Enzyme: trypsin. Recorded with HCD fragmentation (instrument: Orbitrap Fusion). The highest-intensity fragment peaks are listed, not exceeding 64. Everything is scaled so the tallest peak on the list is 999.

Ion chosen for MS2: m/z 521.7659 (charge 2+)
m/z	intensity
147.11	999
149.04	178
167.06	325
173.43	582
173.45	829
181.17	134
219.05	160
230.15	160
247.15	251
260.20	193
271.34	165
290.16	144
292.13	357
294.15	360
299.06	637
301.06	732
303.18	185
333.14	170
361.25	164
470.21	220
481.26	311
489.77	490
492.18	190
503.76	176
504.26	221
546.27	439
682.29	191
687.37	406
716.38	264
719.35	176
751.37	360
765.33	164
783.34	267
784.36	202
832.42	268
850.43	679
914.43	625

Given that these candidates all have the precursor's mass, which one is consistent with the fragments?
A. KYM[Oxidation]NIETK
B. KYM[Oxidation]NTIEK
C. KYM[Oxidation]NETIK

Choice C (KYM[Oxidation]NETIK).

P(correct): 0.99
Peak annotations:
147.11 → y(1)
260.20 → y(2)
361.25 → y(3)
751.37 → y(6)
914.43 → y(7)
682.29 → b(5)
783.34 → b(6)
687.37 → y(6)-CH4SO
850.43 → y(7)-CH4SO
333.14 → b(5)-NH3^2
765.33 → b(6)-H2O
832.42 → b(7)-CH4SO
489.77 → p-CH4SO^2
492.18 → internal-M[Oxidation]NET